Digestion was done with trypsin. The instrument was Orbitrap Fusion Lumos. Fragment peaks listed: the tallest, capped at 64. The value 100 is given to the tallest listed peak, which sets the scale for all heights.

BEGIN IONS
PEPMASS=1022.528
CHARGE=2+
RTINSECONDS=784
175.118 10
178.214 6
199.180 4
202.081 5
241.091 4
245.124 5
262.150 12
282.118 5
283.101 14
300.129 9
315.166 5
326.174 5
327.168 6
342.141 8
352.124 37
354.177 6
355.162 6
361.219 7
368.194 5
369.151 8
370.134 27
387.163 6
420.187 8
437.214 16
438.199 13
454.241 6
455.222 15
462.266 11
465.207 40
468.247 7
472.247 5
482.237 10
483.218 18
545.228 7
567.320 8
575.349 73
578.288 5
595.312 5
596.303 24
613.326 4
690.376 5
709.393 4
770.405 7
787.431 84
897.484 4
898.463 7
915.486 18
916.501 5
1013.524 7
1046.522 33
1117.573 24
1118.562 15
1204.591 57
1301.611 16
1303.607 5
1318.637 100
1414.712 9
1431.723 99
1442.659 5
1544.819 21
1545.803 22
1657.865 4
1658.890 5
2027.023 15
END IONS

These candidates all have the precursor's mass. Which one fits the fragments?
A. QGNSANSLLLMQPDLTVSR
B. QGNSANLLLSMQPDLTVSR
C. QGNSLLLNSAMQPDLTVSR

Choice C, QGNSLLLNSAMQPDLTVSR. How many b and y ions does each candidate match? 12 for A, 12 for B and 17 for C.

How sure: 0.99
Peak labels: 175.12 -> y1; 202.08 -> internal NS; 245.12 -> y2-NH3; 262.15 -> y2; 282.12 -> b3-H2O; 283.10 -> b3-NH3; 300.13 -> b3; 315.17 -> internal NSL; 361.22 -> y3; 369.15 -> b4-H2O; 370.13 -> b4-NH3; 387.16 -> b4; 462.27 -> y4; 482.24 -> b5-H2O; 483.22 -> b5-NH3; 575.35 -> y5; 595.31 -> b6-H2O; 596.30 -> b6-NH3; 613.33 -> b6; 690.38 -> y6; 709.39 -> b7-NH3; 770.41 -> y7-NH3; 787.43 -> y7; 897.48 -> y8-H2O; 898.46 -> y8-NH3; 915.49 -> y8; 1013.52 -> precursor-H2O²⁺; 1046.52 -> y9; 1117.57 -> y10; 1204.59 -> y11; 1301.61 -> y12-NH3; 1318.64 -> y12; 1414.71 -> y13-NH3; 1431.72 -> y13; 1544.82 -> y14